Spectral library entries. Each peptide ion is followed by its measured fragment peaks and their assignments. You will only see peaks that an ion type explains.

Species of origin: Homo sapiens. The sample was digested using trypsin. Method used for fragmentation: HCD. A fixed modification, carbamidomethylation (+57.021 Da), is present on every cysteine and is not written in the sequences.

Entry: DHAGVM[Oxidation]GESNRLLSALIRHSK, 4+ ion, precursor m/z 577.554
110.071	164	immonium H
129.102	368	y1-H2O
130.086	202	y1-NH3
147.113	423	y1
225.098	259	a2
228.134	55	internal AGV
234.144	149	y2
253.093	999	b2
324.129	291	b3
381.150	66	b4
480.221	127	b5
527.305	96	y4
548.798	151	y20++++
549.046	287	y20++++ M+1
561.555	354	precursor-CH4SO++++
561.804	555	precursor-CH4SO++++ M+1
573.049	176	precursor-H2O++++
573.303	445	precursor-NH3++++
573.554	251	precursor-NH3++++ M+1
585.750	54	b11++
610.003	159	y16+++
640.389	74	y5
642.299	91	b12++
646.339	75	b18+++
685.710	346	y19+++
721.039	88	b20+++
733.351	62	b14-H2O++
742.365	59	b14++
747.936	74	y13++
840.983	286	y15++
841.479	338	y15++ M+1
882.496	185	y16-CH4SO++
911.525	112	y8
914.500	183	y16++
Match confidence: almost certain

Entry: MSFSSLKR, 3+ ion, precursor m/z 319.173
120.082	242	immonium F
158.093	16	y1-NH3
175.073	11	internal SS
175.120	280	y1
191.086	49	a2
207.114	985	internal SF-CO
217.098	54	internal SF-H2O
219.081	13	b2
235.109	146	internal SF
242.187	17	internal LK
252.170	31	y4++
286.189	30	y2-NH3
286.681	29	y5-H2O++
295.686	106	y5++
303.215	103	y2
304.130	47	internal SFS-H2O
322.141	17	internal SFS
360.215	15	y6-H2O++
369.221	50	y6++
399.274	13	y3-NH3
403.732	19	y7-H2O++
412.736	55	y7++
416.300	107	y3
485.322	17	y4-H2O
486.309	18	y4-NH3
503.332	328	y4
572.354	78	y5-H2O
573.343	60	y5-NH3
590.365	999	y5
737.432	20	y6
Match confidence: almost certain

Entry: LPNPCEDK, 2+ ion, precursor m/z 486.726
101.107	11	immonium K
102.055	16	immonium E
129.102	172	y1-H2O
130.086	114	y1-NH3
133.043	16	immonium C(cam)
147.113	225	y1
183.149	155	a2
184.108	134	internal PN-CO
211.144	116	b2
212.103	489	internal PN
230.096	19	internal PC-CO
244.129	15	y2-H2O
258.090	60	internal PC
262.139	128	y2
290.080	13	internal CE
307.177	16	b3-H2O
308.160	16	b3-NH3
309.157	11	internal PNP
324.636	73	y5++
325.187	44	b3
372.134	14	internal NPC
381.658	23	y6++
387.133	85	internal PCE
391.182	42	y3
405.107	18	internal CED
421.672	41	y7-NH3++
430.184	729	y7++
501.175	19	internal NPCE
502.160	124	internal PCED
551.213	86	y4
598.228	30	internal PNPCE
630.255	39	y5-H2O
648.265	999	y5
711.311	17	b6
713.254	32	internal PNPCED
744.294	22	y6-H2O
745.283	51	y6-NH3
762.308	356	y6
859.361	259	y7
Match confidence: almost certain